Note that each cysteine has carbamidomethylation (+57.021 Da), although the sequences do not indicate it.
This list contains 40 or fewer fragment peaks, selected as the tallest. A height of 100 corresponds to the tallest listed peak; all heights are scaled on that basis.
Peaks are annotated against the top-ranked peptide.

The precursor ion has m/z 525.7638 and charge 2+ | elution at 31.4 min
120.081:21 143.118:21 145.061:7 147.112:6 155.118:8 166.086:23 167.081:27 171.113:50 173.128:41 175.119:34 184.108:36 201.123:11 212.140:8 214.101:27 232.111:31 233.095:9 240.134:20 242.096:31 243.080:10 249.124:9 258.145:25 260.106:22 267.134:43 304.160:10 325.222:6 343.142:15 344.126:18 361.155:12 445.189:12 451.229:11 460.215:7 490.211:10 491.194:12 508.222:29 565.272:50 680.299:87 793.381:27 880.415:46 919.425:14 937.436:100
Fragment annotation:
* 937.436 = y8
* 680.299 = y5
* 565.272 = y4
* 171.113 = b2
* 880.415 = y7
* 173.128 = int SL-CO
* 175.119 = y1
* 793.381 = y6
* 258.145 = b3
* 143.118 = a2
* 120.081 = F immonium
* 240.134 = b3-H2O
* 919.425 = y8-H2O
* 451.229 = y3
* 201.123 = int SL
* 304.160 = y2
* 145.061 = int GS
* 460.215 = y8-H2O 2+
Shortlist:
1) LGSLDNFER | 0.99
Modifications: none
Chemical formula: C45H71N13O16
Error: -1.1 ppm
Matched intensity: 59%
Cleavages seen: 8 of 8
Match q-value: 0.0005
Neutral mass: 1049.513 Da
Order taken from the database: none

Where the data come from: Proteolysis was carried out with trypsin. Instrument used: Q Exactive HF. Fragmentation used: HCD.